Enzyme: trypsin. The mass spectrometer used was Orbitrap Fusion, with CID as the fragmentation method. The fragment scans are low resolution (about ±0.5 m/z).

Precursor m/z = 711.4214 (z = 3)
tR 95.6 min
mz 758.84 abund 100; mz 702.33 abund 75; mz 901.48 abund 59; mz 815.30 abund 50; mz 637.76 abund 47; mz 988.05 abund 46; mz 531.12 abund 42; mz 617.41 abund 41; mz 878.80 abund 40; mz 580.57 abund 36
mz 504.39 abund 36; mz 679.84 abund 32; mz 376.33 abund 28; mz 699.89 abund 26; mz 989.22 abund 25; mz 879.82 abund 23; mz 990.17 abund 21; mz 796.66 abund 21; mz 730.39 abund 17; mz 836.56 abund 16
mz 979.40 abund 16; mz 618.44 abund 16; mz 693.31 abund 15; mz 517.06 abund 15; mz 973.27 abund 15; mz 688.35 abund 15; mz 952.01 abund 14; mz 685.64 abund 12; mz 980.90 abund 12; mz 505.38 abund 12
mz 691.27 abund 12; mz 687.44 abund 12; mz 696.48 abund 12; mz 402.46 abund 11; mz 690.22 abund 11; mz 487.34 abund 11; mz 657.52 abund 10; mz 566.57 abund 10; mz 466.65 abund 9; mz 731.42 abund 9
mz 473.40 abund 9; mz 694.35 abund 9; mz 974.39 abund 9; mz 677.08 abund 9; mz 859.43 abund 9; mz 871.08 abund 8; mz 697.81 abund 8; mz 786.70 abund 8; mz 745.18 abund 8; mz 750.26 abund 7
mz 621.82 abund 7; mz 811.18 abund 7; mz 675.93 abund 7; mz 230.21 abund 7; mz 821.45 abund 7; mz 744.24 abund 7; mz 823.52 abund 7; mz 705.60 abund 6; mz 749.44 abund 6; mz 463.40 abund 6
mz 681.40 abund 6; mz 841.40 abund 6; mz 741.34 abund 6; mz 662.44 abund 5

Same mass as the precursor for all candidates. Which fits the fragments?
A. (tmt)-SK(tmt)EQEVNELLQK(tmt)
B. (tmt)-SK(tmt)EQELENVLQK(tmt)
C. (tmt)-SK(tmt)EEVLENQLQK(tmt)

Candidate A, (tmt)-SK(tmt)EQEVNELLQK(tmt). b and y ions with a match: 16 for A, 10 for B and 13 for C.

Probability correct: 99%
Fragment matches:
m/z 376.33: y(1)
m/z 504.39: y(2)
m/z 617.41: y(3)
m/z 859.43: y(5)
m/z 402.46: b(3) 2+
m/z 531.12: b(5) 2+
m/z 580.57: b(6) 2+
m/z 637.76: b(7) 2+
m/z 702.33: b(8) 2+
m/z 758.84: b(9) 2+
m/z 815.30: b(10) 2+
m/z 878.80: b(11) 2+
m/z 841.40: y(5)-H2O
m/z 657.52: b(2)-NH3
m/z 749.44: b(9)-H2O 2+
m/z 487.34: y(6) 2+ or y(2)-NH3
m/z 730.39: y(4) or y(10) 2+
m/z 705.60: precursor-H2O 3+
m/z 505.38: y(2) 13C
m/z 618.44: y(3) 13C